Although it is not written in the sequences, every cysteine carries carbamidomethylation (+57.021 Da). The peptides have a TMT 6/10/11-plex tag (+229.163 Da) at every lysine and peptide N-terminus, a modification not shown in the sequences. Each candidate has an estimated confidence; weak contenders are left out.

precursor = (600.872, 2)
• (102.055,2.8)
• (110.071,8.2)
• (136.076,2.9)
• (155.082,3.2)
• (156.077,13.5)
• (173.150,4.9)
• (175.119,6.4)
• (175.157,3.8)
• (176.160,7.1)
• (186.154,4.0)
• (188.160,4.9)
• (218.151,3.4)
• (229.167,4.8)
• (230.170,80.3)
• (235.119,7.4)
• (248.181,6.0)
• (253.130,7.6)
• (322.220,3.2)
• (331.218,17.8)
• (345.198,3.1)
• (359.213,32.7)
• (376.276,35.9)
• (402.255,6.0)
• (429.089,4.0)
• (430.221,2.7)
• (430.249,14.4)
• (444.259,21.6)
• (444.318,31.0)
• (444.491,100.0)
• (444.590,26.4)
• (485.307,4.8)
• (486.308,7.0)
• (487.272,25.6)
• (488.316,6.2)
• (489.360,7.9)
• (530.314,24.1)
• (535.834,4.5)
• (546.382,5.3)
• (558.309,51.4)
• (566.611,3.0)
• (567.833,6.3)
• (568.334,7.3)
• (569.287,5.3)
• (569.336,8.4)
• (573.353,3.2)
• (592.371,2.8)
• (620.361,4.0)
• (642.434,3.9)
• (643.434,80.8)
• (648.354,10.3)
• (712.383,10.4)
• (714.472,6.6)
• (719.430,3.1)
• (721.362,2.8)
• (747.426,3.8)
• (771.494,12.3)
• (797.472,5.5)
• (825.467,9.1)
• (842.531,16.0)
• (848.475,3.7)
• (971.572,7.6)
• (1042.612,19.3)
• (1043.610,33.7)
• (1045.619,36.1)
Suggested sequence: EAGAPGIK
Estimated confidence: 0.99
Alternative assignments: none found
Explained intensity: 49% | Bonds covered: 7 of 7 | Observed mass: 1199.729 Da | Residues whose order the peaks leave open: none
Fragment assignments: 102.06 [imm E]; 230.17 [whole tag]; 322.22 [y4++]; 331.22 [a1]; 359.21 [b1]; 376.28 [y1]; 402.26 [a2]; 430.25 [b2]; 487.27 [b3]; 489.36 [y2]; 530.31 [a4]; 546.38 [y3]; 558.31 [b4]; 643.43 [y4]; 712.38 [b6]; 714.47 [y5]; 771.49 [y6]; 797.47 [a7]; 825.47 [b7]; 842.53 [y7]

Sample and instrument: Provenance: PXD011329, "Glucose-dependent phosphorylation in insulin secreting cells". In terms of species, the sample is from Rattus norvegicus. Conditions of this sample: strain: INS-1E; material: cell lysate; medium: Krebs-Ringer bicarbonate HEPES buffer; multiplexed conditions: high glucose 16.7 mM and low glucose 2.5 mM at 5, 30 and 60 min. Proteolysis: trypsin. Instrument: LTQ Orbitrap Elite.